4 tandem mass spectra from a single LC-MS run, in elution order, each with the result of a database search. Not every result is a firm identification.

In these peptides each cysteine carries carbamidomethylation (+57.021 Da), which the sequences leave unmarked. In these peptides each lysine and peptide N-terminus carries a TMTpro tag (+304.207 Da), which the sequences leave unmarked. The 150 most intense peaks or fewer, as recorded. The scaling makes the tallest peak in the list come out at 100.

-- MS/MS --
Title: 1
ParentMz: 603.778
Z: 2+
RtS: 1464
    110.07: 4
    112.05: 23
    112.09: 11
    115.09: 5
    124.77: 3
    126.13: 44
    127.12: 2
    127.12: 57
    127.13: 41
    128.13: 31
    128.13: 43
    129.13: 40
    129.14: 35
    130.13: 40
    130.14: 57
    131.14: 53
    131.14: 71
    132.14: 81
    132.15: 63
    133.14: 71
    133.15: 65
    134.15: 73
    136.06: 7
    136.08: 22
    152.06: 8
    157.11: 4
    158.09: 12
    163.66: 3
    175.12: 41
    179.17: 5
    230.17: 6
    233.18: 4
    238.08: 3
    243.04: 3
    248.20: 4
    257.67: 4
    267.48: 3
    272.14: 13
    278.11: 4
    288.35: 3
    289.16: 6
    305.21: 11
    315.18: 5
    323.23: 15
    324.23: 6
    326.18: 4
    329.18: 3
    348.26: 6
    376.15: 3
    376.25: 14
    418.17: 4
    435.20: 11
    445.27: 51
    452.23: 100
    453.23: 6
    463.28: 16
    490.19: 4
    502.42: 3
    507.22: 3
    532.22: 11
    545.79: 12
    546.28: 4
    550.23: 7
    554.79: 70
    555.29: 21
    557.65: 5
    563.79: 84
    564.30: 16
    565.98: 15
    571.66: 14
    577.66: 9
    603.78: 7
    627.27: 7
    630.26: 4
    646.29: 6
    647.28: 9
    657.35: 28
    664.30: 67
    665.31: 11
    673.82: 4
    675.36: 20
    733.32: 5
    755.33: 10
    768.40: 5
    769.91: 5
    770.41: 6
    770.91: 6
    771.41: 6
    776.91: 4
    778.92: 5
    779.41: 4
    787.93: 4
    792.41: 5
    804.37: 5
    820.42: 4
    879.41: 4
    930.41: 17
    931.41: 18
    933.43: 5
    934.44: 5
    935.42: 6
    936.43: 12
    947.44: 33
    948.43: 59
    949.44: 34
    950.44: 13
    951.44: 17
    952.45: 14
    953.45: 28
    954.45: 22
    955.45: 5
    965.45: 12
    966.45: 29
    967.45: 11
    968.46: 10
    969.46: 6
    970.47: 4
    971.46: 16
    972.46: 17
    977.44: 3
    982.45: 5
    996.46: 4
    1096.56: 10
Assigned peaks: y1+ = 175.12; y2+ = 289.16; y3+ = 452.23; y5+ = 664.30; b1+ = 376.25; b4+ = 755.33; y1-H2O+ = 157.11; y1-NH3+ = 158.09; y2-NH3+ = 272.14; y3-NH3+ = 435.20; y4-NH3+ = 550.23; y5-H2O+ = 646.29; y5-NH3+ = 647.28; y6-H3PO4+ = 733.32; b2-H3PO4+ = 445.27; b4-H3PO4+ = 657.35; b5-H3PO4+ = 820.42; a1+ = 348.26; precursor-H3PO4++ = 554.79; precursor++ = 603.78; int(YN) = 278.11; int(PDY) = 376.15; int(PDYN) = 490.19; imm. R-NH3 = 112.09; imm. Y = 136.08; tag ion = 305.21; tag reporter = 126.13; tag reporter = 127.12; tag reporter = 127.12; tag reporter = 127.13; tag reporter = 128.13; tag reporter = 128.13; tag reporter = 129.13; tag reporter = 129.14; tag reporter = 130.13; tag reporter = 130.14; tag reporter = 131.14; tag reporter = 131.14; tag reporter = 132.14; tag reporter = 132.15; tag reporter = 133.14; tag reporter = 133.15; tag reporter = 134.15; y3+ M+1 = 453.23; precursor-H3PO4++ M+1 = 555.29; y5+ M+1 = 665.31
Match: AS[Phospho]PDYNR
Posterior probability: 99%
Lower-ranked matches: none

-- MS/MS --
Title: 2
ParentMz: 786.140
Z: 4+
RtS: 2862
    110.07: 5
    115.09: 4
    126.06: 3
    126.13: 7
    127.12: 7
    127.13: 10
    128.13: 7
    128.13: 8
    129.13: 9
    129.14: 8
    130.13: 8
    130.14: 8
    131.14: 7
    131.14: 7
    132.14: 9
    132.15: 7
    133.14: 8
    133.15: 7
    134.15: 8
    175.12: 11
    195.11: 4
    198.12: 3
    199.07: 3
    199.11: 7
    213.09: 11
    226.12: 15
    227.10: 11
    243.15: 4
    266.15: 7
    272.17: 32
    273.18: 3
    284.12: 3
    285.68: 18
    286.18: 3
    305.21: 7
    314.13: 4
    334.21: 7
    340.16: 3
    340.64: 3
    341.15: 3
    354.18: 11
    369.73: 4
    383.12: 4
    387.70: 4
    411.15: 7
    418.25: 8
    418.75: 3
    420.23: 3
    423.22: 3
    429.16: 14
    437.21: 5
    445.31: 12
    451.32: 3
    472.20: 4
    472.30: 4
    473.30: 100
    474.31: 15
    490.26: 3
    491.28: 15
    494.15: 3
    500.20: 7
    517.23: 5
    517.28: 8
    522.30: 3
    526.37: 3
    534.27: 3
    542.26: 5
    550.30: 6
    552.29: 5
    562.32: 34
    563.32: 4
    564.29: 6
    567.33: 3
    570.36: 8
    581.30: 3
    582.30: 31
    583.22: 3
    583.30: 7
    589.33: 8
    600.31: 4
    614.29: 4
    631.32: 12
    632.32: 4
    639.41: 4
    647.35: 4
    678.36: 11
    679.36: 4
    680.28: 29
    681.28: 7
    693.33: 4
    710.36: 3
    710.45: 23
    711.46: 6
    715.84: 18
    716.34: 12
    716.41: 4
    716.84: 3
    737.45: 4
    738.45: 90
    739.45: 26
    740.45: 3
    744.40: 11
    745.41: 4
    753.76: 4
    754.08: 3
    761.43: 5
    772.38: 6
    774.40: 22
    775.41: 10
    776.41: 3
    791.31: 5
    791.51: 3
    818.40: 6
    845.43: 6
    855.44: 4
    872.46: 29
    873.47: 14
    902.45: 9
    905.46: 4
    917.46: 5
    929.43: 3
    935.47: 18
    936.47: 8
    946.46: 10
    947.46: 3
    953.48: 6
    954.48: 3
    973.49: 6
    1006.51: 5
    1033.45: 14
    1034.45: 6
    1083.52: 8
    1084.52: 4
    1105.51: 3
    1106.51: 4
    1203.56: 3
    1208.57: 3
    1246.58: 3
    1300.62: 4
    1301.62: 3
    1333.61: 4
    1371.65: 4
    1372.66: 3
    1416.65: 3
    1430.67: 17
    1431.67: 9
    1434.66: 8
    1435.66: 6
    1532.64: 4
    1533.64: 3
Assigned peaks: y1+ = 175.12; y2+ = 272.17; y5+ = 583.22; y6+ = 680.28; y6++ = 340.64; y9+ = 1033.45; y9++ = 517.23; y14+ = 1532.64; b2+ = 473.30; b3+ = 570.36; b5+ = 738.45; y6-H3PO4+ = 582.30; y7-H3PO4+ = 710.36; y7-NH3+ = 791.31; y9-H3PO4+ = 935.47; y10-H3PO4+ = 1006.51; y12-H3PO4+ = 1208.57; y14-H3PO4+ = 1434.66; a2+ = 445.31; a5+ = 710.45; int(APP) = 266.15; int(DAP) = 284.12; int(PES) = 314.13; int(PQN) = 340.16; int(PQQ) = 354.18; int(PPPQ) = 420.23; int(PESD) = 429.16; int(PPQN) = 437.21; int(PESDA) = 500.20; int(PPPPQ) = 517.28; int(PPPQN) = 534.27; int(PPQNL) = 550.30; int(PQNLQ) = 581.30; int(PPPPQN) = 631.32; int(PPPQNL) = 647.35; int(PPQNLQ) = 678.36; tag ion = 305.21; tag reporter = 126.13; tag reporter = 127.12; tag reporter = 127.13; tag reporter = 128.13; tag reporter = 128.13; tag reporter = 129.13; tag reporter = 129.14; tag reporter = 130.13; tag reporter = 130.14; tag reporter = 131.14; tag reporter = 131.14; tag reporter = 132.14; tag reporter = 132.15; tag reporter = 133.14; tag reporter = 133.15; tag reporter = 134.15; y2+ M+1 = 273.18; b2+ M+1 = 474.31; y6-H3PO4+ M+1 = 583.30; int(PPPPQN) M+1 = 632.32; int(PPQNLQ) M+1 = 679.36; y6+ M+1 = 681.28; a5+ M+1 = 711.46; b5+ M+1 = 739.45; b5+ M+2 = 740.45; y9-H3PO4+ M+1 = 936.47; y9+ M+1 = 1034.45; y14-H3PO4+ M+1 = 1435.66; y14+ M+1 = 1533.64
Match: PAPPAPPPPQNLQPESDAPQQPGSS[Phospho]PR
Posterior probability: 75%
Lower-ranked matches: PAPPAPPPPQNLQPESDAPQQPGS[Phospho]SPR (15%)
Localization is not certain.

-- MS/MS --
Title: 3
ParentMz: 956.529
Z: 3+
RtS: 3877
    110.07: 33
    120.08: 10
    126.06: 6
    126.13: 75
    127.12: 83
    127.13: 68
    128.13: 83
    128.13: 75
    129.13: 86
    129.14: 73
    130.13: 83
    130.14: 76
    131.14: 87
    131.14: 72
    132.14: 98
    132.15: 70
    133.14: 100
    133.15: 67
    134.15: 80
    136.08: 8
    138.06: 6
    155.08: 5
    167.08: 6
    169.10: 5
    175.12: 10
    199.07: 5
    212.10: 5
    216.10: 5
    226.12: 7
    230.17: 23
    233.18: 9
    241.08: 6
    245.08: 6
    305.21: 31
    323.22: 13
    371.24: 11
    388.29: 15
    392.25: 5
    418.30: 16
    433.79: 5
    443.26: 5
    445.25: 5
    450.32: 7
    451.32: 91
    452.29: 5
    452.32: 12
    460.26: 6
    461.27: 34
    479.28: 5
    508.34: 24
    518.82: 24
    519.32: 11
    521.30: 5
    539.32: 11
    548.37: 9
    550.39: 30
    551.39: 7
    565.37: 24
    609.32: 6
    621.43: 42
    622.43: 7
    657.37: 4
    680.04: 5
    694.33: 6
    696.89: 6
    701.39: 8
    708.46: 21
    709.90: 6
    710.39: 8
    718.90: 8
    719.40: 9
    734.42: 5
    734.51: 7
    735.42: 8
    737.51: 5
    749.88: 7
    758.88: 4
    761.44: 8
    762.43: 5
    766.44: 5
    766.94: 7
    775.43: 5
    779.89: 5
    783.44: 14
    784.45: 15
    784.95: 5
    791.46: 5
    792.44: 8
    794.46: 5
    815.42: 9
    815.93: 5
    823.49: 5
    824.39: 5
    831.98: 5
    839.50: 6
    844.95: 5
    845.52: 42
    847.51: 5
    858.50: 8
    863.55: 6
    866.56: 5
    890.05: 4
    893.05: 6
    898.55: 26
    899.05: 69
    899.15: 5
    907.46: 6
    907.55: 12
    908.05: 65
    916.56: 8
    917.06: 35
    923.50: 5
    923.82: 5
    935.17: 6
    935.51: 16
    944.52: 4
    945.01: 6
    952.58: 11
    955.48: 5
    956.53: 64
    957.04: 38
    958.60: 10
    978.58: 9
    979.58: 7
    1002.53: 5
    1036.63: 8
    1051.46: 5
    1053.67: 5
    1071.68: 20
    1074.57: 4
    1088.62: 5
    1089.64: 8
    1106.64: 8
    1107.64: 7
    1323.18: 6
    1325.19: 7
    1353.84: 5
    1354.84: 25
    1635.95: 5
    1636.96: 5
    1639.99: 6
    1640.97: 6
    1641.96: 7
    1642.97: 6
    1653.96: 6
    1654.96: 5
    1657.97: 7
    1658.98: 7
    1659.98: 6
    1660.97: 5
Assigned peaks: y1+ = 451.32; y2+ = 550.39; y3+ = 621.43; y4+ = 734.51; y5+ = 863.55; y6+ = 978.58; y7+ = 1106.64; b1+ = 737.51; b2+ = 866.56; b2++ = 433.79; y7-H2O+ = 1088.62; b4-H3PO4+ = 1036.63; b4-H3PO4++ = 518.82; b8-H3PO4++ = 718.90; b8-H2O++ = 758.88; b9-H3PO4++ = 775.43; b9-H2O++ = 815.42; b10-H3PO4++ = 831.98; tag ion = 305.21; tag reporter = 126.13; tag reporter = 127.12; tag reporter = 127.13; tag reporter = 128.13; tag reporter = 128.13; tag reporter = 129.13; tag reporter = 129.14; tag reporter = 130.13; tag reporter = 130.14; tag reporter = 131.14; tag reporter = 131.14; tag reporter = 132.14; tag reporter = 132.15; tag reporter = 133.14; tag reporter = 133.15; tag reporter = 134.15; y1+ M+1 = 452.32; b4-H3PO4++ M+1 = 519.32; y2+ M+1 = 551.39; y3+ M+1 = 622.43; b8-H3PO4++ M+1 = 719.40; b9-H2O++ M+1 = 815.93; y6+ M+1 = 979.58; y7-H2O+ M+1 = 1089.64; y7+ M+1 = 1107.64
Match: KETS[Phospho]PESSLIQDEIAVK selected as M+1
Posterior probability: 90%
Lower-ranked matches: KET[Phospho]SPESSLIQDEIAVK selected as M+1 (5%)
Localization is not certain.

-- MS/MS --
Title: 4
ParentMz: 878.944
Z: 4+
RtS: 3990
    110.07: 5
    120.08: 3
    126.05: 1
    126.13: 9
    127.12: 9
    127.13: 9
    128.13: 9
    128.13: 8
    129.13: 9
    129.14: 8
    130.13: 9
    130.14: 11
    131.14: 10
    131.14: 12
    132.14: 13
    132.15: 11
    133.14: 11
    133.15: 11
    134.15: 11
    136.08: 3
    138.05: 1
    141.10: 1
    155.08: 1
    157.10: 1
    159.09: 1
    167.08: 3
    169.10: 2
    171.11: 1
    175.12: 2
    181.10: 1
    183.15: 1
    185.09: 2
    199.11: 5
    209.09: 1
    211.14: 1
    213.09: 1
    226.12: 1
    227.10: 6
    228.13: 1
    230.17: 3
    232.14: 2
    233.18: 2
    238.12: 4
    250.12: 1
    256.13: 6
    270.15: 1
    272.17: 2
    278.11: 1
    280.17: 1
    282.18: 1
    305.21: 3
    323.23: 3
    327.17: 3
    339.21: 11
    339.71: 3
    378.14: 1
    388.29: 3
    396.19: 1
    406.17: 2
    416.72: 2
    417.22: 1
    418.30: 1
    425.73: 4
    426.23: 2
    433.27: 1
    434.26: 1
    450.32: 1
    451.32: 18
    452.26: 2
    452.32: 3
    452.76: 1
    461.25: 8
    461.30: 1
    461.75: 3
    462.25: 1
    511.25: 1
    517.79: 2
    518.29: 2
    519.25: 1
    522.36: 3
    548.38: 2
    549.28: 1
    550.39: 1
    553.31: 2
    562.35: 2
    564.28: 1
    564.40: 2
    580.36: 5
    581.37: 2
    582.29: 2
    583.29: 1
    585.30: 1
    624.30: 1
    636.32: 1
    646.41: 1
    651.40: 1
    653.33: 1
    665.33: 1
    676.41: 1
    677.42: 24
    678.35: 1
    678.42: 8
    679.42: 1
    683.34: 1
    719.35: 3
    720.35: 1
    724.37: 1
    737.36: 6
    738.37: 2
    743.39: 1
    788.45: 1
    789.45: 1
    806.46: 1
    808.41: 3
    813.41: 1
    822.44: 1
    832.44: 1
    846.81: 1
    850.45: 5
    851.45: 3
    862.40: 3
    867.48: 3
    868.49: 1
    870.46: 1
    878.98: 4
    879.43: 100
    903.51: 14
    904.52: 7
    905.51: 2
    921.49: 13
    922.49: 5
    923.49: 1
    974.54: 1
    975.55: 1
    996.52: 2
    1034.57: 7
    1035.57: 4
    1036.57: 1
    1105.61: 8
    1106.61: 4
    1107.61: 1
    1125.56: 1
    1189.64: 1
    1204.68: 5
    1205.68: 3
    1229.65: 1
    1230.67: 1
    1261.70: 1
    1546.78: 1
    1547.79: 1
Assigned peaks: y1+ = 451.32; y2+ = 580.36; y3+ = 677.42; y3++ = 339.21; y4+ = 806.46; y5+ = 903.51; y5++ = 452.26; y6+ = 974.54; y19++ = 1125.56; b1+ = 434.26; b2+ = 549.28; b3+ = 636.32; b4+ = 737.36; b5+ = 850.45; b6+ = 921.49; b7+ = 1034.57; b8+ = 1105.61; b9+ = 1204.68; b10+ = 1261.70; y2-H2O+ = 562.35; y4-H2O+ = 788.45; b4-H2O+ = 719.35; b5-H2O+ = 832.44; b13-H3PO4+ = 1546.78; int(PA-CO) = 141.10; int(VG) = 157.10; int(SP-H2O) = 167.08; int(PA) = 169.10; int(AV) = 171.11; int(TP-H2O) = 181.10; int(PL-CO) = 183.15; int(SP) = 185.09; int(TP) = 199.11; int(PE-H2O) = 209.09; int(PL) = 211.14; int(PE) = 227.10; int(AVG) = 228.13; int(PAS-H2O) = 238.12; int(PAS) = 256.13; int(ATP) = 270.15; int(PLA) = 282.18; int(PSAA) = 327.17; int(S[Phospho]PL) = 378.14; int(PASPSA) = 511.25; tag ion = 305.21; tag reporter = 126.13; tag reporter = 127.12; tag reporter = 127.13; tag reporter = 128.13; tag reporter = 128.13; tag reporter = 129.13; tag reporter = 129.14; tag reporter = 130.13; tag reporter = 130.14; tag reporter = 131.14; tag reporter = 131.14; tag reporter = 132.14; tag reporter = 132.15; tag reporter = 133.14; tag reporter = 133.15; tag reporter = 134.15; y3++ M+1 = 339.71; y1+ M+1 = 452.32; y5++ M+1 = 452.76; y2+ M+1 = 581.37; y3+ M+1 = 678.42; y3+ M+2 = 679.42; b4-H2O+ M+1 = 720.35; b4+ M+1 = 738.37; y4-H2O+ M+1 = 789.45; b5+ M+1 = 851.45; y5+ M+1 = 904.52; b6+ M+1 = 922.49; b6+ M+2 = 923.49; y6+ M+1 = 975.55; b7+ M+1 = 1035.57; b7+ M+2 = 1036.57; b8+ M+1 = 1106.61; b8+ M+2 = 1107.61; b9+ M+1 = 1205.68; b13-H3PO4+ M+1 = 1547.79
Match: EDSTLALAVGSES[Phospho]PLATPASPSAAPEPEK selected as M+2
Posterior probability: 45%
Lower-ranked matches: EDSTLALAVGSESPLATPAS[Phospho]PSAAPEPEK selected as M+2 (15%); EDSTLALAVGSESPLAT[Phospho]PASPSAAPEPEK selected as M+2 (15%); EDSTLALAVGS[Phospho]ESPLATPASPSAAPEPEK selected as M+2 (10%)
Localization is not certain.

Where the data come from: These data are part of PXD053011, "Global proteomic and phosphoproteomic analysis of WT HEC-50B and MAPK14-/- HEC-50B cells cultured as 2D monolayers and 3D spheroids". The material is from Homo sapiens. Sample conditions: strain: HEC-50B; material: cells; time: 12 days culture; extract: phosphopeptides (Fe-NTA enrichment); mixed conditions: wild type and MAPK14 knockout, 2D monolayer and 3D spheroid; fraction: 3. The digesting enzyme was trypsin. Fragmentation by HCD; spectra measured on Orbitrap Exploris 480.